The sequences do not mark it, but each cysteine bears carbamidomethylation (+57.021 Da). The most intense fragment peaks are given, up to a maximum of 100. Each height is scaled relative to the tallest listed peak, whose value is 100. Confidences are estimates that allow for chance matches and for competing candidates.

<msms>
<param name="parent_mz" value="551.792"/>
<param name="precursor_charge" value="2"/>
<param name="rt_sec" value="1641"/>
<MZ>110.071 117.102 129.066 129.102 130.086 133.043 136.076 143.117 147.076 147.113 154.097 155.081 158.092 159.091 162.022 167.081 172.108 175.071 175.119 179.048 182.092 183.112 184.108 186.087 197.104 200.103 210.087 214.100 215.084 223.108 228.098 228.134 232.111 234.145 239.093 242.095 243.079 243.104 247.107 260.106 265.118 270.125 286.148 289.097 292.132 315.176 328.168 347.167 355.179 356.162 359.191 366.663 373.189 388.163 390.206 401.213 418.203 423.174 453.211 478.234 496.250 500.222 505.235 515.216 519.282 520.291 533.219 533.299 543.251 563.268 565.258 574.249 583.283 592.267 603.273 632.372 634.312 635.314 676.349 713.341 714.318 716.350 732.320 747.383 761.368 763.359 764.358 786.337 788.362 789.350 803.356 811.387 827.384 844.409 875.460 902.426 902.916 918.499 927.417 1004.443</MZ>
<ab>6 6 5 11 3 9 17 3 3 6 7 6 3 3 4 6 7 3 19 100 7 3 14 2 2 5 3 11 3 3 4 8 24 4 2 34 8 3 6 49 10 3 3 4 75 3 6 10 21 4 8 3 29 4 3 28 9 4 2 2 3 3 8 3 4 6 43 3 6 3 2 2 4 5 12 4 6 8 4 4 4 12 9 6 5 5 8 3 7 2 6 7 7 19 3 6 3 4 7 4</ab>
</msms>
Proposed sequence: LNQALEAESK (90%)
Mods: none
Formula: C46H79N13O18
Share of listed intensity explained: 5%
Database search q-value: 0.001
Residues the ladder does not order: L1-N2, E6-E8
Fragment ions: y(1) +K at 147.113, y(2) +S at 234.145, y(5) +EAE at 563.268, y(6) +L at 676.349, y(7) +A at 747.383, y(8) +Q at 875.460, b(2) +LN at 228.134, y(1)-18 at 129.102, y(1)-17 at 130.086

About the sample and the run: Taxonomy: Arabidopsis thaliana. The sample: genotype: PRR9:PRR9-GFP transgenic; material: seedlings; treatment: blue light 40 µmol m-2 s-1; time: 5 h blue light from ZT0 (ZT5); medium: MS medium with 3% sucrose; extract: GFP-Trap immunoprecipitation of PRR9-GFP, on-bead trypsin digest. Enzymatic digestion was performed using trypsin. Note that the data were acquired on Orbitrap Fusion Lumos with HCD fragmentation.